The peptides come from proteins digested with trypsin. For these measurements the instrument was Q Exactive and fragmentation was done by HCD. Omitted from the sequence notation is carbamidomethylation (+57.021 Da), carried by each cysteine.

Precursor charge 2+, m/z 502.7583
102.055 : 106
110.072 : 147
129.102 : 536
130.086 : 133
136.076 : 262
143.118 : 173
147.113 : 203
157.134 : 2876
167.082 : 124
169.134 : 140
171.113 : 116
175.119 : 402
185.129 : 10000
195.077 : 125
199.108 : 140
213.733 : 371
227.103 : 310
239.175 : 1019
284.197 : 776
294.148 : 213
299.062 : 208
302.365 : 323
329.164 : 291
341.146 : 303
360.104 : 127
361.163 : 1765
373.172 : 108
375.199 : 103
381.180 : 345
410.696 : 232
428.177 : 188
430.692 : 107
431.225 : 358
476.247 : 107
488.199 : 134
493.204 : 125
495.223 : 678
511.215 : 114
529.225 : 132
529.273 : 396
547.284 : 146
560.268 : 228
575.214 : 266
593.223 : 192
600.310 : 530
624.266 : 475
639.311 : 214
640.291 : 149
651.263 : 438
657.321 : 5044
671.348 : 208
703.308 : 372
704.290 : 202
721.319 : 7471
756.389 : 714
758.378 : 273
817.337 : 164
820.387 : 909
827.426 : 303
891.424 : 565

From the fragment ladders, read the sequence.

The precursor, m/z 502.7583 with charge state 2+, has neutral mass 1003.502 Da.

With water plus a proton (19.018) as the starting point, the y ladder from the C-terminus reads:
y1 147.113: +128.095 = K
y2 294.148: +147.035 = M(+15.99)
y3 381.180: +87.032 = S
y4 495.223: +114.043 = N
y5 624.266: +129.043 = E
y6 721.319: +97.053 = P
y7 820.387: +99.068 = V
y8 891.424: +71.037 = A
End of the y ladder to MH+: 113.09 = L/I

Beginning at a proton (1.007), read the b ions from the N-terminus:
b2 185.129: +184.122 = a gap that may be A + L/I (this step gives no order)
b3 284.197: +99.068 = V

Matched to IAVPENSM(+15.99)K, 1003.501 Da calc. The mass differences alone cannot distinguish L from I.

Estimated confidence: 0.99
Fragment ions: 147.113 is y1 | 294.148 is y2 | 381.180 is y3 | 495.223 is y4 | 624.266 is y5 | 721.319 is y6 | 361.163 is y6^2+ | 820.387 is y7 | 410.696 is y7^2+ | 891.424 is y8 | 185.129 is b2 | 284.197 is b3 | 129.102 is y1-H2O | 130.086 is y1-NH3 | 431.225 is y4-CH4SO | 560.268 is y5-CH4SO | 657.321 is y6-CH4SO | 703.308 is y6-H2O | 704.290 is y6-NH3 | 329.164 is y6-CH4SO^2+ | 756.389 is y7-CH4SO | 827.426 is y8-CH4SO | 157.134 is a2 | 143.118 is internal AV-CO | 171.113 is internal AV | 199.108 is internal PE-CO | 227.103 is internal PE | 341.146 is internal PEN | 428.177 is internal PENS | 575.214 is internal PENSM(+15.99) | 102.055 is imm(E)